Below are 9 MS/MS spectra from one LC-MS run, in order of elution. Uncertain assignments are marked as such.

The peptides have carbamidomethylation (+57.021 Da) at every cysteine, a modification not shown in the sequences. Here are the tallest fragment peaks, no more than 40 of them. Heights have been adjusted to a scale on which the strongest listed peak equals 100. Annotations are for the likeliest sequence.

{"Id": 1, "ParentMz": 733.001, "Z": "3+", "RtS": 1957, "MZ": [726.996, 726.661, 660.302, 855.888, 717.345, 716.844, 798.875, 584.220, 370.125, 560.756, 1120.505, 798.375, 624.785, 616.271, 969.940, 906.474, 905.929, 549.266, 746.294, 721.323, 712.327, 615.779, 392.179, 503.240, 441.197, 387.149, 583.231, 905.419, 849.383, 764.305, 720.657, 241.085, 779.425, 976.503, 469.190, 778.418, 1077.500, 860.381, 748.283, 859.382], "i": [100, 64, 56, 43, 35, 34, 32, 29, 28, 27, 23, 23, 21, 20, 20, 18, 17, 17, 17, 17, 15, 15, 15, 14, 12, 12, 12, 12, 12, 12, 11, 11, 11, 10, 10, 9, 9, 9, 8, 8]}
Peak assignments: none
Best candidate: not identified
Neutral mass: 2195.981 Da

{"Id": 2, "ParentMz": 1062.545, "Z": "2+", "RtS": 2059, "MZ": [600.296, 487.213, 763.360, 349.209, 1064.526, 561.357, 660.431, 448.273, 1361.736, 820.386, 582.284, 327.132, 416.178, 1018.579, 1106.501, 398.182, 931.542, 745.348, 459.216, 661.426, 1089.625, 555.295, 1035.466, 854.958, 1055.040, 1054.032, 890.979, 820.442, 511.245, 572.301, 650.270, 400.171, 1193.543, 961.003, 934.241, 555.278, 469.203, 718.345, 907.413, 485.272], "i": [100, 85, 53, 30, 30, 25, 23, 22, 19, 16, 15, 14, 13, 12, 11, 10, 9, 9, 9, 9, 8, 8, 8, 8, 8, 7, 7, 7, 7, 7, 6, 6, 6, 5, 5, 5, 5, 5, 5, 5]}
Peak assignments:
mz,ion
349.209,y3+
448.273,y4+
561.357,y5+
660.431,y6+
416.178,b5+
487.213,b6+
600.296,b7+
763.360,b8+
820.386,b9+
907.413,b10+
1035.466,b11+
1106.501,b12+
1193.543,b13+
327.132,b4-H2O+
469.203,b6-H2O+
582.284,b7-H2O+
745.348,b8-H2O+
459.216,a6+
572.301,a7+
Best candidate: DAASAAIYGSQASNGVVLVTTK selected as M+1
Reliability: 90%
Monoisotopic mass: 2122.0906 Da
Neutral mass: 2123.075 Da (M+1 peak)
Order not shown by the fragments: D1-A5, N14-V16, T20-K22

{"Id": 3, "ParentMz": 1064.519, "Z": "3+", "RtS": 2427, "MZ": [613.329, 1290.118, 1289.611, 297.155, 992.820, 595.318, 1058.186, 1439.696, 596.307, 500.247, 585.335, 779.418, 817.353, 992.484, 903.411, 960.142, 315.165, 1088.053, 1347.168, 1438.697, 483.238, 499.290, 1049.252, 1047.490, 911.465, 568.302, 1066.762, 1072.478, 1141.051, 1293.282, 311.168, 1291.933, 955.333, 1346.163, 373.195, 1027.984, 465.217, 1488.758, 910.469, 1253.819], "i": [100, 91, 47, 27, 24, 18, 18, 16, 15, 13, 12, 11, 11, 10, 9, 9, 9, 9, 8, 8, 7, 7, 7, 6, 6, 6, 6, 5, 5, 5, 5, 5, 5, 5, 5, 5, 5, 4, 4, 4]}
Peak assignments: none
Best candidate: no reliable match
Neutral mass: 3190.535 Da

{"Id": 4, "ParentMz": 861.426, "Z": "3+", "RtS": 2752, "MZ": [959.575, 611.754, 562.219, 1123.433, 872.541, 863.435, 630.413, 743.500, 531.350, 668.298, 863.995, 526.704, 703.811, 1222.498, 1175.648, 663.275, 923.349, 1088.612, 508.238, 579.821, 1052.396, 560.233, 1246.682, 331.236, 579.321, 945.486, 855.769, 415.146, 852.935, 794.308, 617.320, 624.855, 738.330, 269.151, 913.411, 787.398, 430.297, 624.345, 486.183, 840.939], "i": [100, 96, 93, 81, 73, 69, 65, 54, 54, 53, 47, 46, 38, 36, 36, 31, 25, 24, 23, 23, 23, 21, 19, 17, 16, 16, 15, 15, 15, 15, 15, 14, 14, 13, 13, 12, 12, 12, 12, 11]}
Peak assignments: none
Best candidate: no peptide assigned
Neutral mass: 2581.256 Da
Several fragments fit a peptide of similar m/z: FGSNQEMEEAVLASESELVTVALK, 3+, precursor 861.09. Ions: y3+ 331.236, y5+ 531.350, b6+ 663.275, y7+ 743.500, b7+ 794.308, y8+ 872.541, y9+ 959.575, b9+ 1052.396, y10+ 1088.612, b10+ 1123.433, y11+ 1175.648, b11+ 1222.498, y12+ 1246.682

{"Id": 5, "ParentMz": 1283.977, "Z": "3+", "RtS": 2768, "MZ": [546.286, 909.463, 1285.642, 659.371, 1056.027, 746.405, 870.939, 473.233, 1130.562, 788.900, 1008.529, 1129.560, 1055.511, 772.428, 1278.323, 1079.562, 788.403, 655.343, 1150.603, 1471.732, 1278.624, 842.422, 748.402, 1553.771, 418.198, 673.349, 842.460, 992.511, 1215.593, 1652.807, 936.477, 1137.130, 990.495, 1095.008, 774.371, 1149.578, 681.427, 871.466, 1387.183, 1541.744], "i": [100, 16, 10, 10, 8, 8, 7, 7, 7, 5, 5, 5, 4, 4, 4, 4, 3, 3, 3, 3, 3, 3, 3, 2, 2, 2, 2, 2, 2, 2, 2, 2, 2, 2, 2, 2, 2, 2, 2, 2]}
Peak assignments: none
Best candidate: none found
Neutral mass: 3848.909 Da

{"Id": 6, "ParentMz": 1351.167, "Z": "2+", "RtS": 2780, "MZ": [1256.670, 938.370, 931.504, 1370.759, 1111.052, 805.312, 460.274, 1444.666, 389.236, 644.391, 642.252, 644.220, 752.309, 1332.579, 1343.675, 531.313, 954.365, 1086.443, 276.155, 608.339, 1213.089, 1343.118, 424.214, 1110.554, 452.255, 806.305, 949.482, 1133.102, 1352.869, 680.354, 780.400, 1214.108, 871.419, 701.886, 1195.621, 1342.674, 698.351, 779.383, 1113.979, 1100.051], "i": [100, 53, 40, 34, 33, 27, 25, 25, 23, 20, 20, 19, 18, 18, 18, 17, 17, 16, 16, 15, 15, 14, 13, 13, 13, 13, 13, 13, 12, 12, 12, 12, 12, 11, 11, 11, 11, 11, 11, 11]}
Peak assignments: none
Best candidate: no reliable match
Neutral mass: 2700.319 Da
Several fragments fit a peptide of similar m/z: YLSGDTDADFFVLPDIGTEIAAIEK, 2+, precursor 1350.67. Ions: y2+ 276.155, y4+ 460.274, y5+ 531.313, b7+ 752.309, y9+ 931.504, b9+ 938.370, y12+ 1256.670, b13+ 1444.666

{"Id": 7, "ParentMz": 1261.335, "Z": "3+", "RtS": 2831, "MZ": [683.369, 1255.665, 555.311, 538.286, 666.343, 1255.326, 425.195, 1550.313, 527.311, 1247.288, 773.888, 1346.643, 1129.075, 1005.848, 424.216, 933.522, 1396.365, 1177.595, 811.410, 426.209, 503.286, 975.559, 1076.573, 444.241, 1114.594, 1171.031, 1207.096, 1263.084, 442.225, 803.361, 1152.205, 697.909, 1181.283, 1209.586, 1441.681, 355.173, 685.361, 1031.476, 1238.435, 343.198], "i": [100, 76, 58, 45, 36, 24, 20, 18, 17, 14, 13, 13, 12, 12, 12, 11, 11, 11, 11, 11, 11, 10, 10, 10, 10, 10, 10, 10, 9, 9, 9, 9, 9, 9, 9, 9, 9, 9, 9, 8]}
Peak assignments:
mz,ion
503.286,y4+
1550.313,y28++
442.225,b4+
555.311,b5+
683.369,b6+
1209.586,y22-NH3++
424.216,b4-H2O+
425.195,b4-NH3+
538.286,b5-NH3+
666.343,b6-NH3+
343.198,a3+
1255.326,parent-H2O+++
1255.665,parent-NH3+++
Best candidate: QIEAIQPEIVIIDSIQTLHTDYIESTAGSISQIR
Reliability: 60%
Neutral mass: 3780.983 Da

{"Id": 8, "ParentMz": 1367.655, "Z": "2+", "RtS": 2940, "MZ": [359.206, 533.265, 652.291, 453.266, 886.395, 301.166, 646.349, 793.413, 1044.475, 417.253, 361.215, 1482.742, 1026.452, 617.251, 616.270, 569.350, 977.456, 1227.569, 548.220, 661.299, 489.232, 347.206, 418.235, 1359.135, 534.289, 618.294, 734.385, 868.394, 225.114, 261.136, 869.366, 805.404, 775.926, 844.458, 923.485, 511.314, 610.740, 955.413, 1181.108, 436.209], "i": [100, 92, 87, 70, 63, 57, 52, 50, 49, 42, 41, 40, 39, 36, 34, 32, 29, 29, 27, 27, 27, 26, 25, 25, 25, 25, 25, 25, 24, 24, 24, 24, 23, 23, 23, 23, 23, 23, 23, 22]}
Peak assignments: none
Best candidate: no peptide assigned
Neutral mass: 2733.295 Da
Several fragments fit a peptide of similar m/z: TSVNSYYASASLGFLDTYFIDATAR, 2+, precursor 1367.15. Ions: y3+ 347.206, b5+ 489.232, y5+ 533.265, y6+ 646.349, b6+ 652.291, b8+ 886.395

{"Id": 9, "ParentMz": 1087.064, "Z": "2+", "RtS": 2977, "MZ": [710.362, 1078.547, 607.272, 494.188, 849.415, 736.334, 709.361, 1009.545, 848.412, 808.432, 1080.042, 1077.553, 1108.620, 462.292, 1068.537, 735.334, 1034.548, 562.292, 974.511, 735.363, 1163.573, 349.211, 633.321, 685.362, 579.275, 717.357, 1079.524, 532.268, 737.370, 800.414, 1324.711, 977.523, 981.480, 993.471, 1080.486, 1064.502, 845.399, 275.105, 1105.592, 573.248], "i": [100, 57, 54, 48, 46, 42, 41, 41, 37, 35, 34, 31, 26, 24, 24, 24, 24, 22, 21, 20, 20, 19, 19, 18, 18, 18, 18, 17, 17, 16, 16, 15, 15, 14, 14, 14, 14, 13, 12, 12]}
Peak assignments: none
Best candidate: unknown
Neutral mass: 2172.113 Da
Several fragments fit a peptide of similar m/z: SQYDIQLGSAVSLVFTTANR, 2+, precursor 1085.56. Ions: b4+ 494.188, y5+ 562.292, b5+ 607.272, y6+ 709.361, b6+ 735.334, y7+ 808.432, b7+ 848.412

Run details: The biological material was derived from Flavobacterium sp. F52. Experimental condition: strain: DSM2064 (UW101); material: whole cells; medium: minimal A medium with xyloglucan. Protein digestion was performed with trypsin. Spectra were acquired on Orbitrap Fusion.